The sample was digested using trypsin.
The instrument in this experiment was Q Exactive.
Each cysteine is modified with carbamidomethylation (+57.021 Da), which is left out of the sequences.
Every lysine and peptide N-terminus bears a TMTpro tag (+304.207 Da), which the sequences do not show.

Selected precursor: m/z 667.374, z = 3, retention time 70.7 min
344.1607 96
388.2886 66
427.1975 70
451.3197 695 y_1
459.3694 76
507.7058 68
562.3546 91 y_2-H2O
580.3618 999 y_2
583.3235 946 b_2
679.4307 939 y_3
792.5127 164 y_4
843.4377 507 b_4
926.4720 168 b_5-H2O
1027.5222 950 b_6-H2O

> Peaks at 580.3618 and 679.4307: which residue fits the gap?
Difference 99.0689, in line with valine (V) (residue mass 99.0684).

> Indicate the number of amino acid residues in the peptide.
11 residues long.

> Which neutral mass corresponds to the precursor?
1999.100 Da [(m/z − 1.00728) × 3].

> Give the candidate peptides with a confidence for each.
FMPYTTYLVEK [99%]

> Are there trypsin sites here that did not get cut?
The peptide contains none.